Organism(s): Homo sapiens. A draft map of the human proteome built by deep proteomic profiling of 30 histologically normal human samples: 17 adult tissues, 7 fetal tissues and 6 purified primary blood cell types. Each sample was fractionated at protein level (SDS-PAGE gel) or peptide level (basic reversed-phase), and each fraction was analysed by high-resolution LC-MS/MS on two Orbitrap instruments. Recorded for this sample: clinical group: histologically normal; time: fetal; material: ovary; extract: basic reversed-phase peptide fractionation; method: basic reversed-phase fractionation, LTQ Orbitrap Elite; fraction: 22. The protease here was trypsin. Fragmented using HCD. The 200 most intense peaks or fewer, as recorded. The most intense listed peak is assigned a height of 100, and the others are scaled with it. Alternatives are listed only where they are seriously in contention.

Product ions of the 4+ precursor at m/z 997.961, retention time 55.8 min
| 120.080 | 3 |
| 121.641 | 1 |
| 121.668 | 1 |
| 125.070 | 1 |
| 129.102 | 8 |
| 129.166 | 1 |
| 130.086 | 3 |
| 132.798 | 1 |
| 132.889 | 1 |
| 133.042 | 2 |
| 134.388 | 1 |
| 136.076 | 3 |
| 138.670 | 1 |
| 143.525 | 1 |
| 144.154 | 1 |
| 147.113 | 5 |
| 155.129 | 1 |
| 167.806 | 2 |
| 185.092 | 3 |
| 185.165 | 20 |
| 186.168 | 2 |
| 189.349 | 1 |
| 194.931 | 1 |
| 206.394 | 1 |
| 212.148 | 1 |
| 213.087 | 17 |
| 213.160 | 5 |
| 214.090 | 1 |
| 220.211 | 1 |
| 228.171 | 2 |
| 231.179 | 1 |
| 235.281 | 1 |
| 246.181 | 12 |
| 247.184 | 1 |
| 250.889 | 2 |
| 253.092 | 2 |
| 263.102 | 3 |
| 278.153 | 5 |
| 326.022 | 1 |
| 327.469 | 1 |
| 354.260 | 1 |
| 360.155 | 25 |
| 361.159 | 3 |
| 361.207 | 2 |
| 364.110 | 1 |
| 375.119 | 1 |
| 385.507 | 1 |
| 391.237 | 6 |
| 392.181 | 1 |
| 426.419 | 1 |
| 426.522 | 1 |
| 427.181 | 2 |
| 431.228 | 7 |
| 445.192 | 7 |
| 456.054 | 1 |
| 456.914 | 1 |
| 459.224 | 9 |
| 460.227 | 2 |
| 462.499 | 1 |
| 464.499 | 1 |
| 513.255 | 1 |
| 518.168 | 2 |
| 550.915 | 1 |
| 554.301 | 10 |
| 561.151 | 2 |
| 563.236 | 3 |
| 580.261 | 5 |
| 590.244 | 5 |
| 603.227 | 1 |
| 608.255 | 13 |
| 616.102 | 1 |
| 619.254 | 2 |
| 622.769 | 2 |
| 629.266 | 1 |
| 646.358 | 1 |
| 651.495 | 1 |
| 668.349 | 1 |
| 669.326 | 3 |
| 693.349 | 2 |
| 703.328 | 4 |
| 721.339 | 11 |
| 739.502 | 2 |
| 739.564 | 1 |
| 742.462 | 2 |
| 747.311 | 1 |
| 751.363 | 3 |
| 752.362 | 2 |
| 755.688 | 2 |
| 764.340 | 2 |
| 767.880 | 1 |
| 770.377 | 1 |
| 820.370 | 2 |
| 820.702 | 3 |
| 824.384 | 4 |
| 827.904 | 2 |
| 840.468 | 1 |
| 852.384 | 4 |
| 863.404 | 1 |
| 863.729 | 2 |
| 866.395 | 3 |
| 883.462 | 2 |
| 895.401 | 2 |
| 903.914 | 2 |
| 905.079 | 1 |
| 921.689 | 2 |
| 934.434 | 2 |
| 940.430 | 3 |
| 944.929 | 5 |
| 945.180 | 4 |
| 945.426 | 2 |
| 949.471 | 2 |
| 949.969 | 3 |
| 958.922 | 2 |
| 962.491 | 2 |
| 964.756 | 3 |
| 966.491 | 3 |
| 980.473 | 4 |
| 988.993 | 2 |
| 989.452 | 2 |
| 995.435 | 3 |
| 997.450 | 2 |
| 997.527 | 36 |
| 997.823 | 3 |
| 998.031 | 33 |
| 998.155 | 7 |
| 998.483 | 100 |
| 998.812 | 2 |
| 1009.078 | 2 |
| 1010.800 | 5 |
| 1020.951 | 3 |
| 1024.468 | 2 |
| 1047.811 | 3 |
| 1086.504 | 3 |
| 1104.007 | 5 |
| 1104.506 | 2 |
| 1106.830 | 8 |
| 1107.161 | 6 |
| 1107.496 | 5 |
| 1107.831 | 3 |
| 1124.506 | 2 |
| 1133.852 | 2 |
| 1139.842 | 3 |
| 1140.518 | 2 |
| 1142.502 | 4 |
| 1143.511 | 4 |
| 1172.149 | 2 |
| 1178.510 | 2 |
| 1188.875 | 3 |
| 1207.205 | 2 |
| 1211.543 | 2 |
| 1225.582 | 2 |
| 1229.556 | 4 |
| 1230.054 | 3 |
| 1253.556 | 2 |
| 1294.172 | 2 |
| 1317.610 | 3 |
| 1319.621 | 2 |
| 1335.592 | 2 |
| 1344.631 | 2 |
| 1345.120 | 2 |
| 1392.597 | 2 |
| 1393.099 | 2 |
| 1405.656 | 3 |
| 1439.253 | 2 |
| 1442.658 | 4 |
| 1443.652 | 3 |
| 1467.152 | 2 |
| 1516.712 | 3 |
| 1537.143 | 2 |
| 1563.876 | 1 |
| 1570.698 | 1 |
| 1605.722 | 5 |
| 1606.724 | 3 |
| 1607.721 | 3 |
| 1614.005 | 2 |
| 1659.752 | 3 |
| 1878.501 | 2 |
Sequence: VIPDFVC[+57.0215]Q[+0.9840]GGDITKHDGTGGQSIYGDKFEDENFDVK, probability 65% / VIPDFVC[+57.0215]QGGDITKHDGTGGQSIYGDKFEDENFDVK via the M+1 peak, probability 15% / VIPDFVC[+57.0215]QGGDITKHDGTGGQ[+0.9840]SIYGDKFEDENFDVK, probability 10%
Protein: E3 SUMO-protein ligase RanBP2 (RANBP2, P49792); Taxon: Homo sapiens
Fragment ions (top candidate): internal PDF (360.155), a2 (185.165), y2 (246.181), b5-H2O (554.301), internal PDFV (459.224), y30^3 (1106.830), y1-H2O (129.102), y30^3+i (1107.161), y30^3+2i (1107.496), y1 (147.113), y13 (1605.722), y34^4 (944.929), b2 (213.160), y9+i (1143.511), y12 (1442.658), y9 (1142.502), y22^2 (1229.556), y34^4+i (945.180), y12+i (1443.652), y30^3+3i (1107.831), y8 (995.435), y1-NH3 (130.086), y13+i (1606.724), y6 (751.363), y13+2i (1607.721), y22^2+i (1230.054), y31^3 (1139.842), y30^2 (1659.752), y7 (866.395), y9-NH3^2 (563.236), internal PDF+i (361.159), immonium Y (136.076), immonium F (120.080), y32^3 (1188.875), y10-NH3 (1253.556), internal PDFV+i (460.227), y3 (361.207), internal PDFVC[+57.0215] (619.254), y6+i (752.362), y24-NH3^2 (1335.592), a2+i (186.168), y9-H2O (1124.506), immonium C(cam) (133.042), y34^4+2i (945.426), y2-H2O (228.171), y16-NH3^2 (958.922), y18^2 (1024.468), y2+i (247.184), y29-H2O^2 (1570.698)